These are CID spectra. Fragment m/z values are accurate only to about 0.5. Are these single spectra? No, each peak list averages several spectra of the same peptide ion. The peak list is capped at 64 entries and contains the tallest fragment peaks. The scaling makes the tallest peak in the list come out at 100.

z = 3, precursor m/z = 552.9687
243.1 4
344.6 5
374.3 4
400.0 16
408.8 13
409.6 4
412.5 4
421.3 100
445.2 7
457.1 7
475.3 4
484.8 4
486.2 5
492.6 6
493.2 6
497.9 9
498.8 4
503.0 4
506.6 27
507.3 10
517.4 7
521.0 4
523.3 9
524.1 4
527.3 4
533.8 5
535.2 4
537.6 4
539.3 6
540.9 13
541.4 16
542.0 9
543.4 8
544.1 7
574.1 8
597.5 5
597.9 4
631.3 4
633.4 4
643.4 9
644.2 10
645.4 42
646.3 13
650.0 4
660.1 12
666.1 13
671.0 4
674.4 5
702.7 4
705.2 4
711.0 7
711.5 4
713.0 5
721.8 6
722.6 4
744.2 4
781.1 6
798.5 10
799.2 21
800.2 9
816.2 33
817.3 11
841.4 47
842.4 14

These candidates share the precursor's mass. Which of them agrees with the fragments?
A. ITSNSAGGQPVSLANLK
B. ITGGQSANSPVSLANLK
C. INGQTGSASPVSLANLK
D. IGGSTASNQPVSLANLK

Pick A, ITSNSAGGQPVSLANLK. Per candidate, the matched b and y ions number 13 for A, 10 for B, 8 for C and 10 for D.

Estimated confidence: confident, 99%
Peak annotations:
445.2  y4
645.4  y6
744.2  y7
841.4  y8
421.3  y8 2+
721.8  y15 2+
503.0  b5
574.1  b6
631.3  b7
816.2  b9
408.8  b9 2+
506.6  b11 2+
497.9  b11-H2O 2+
646.3  y6 M+1
817.3  b9 M+1
842.4  y8 M+1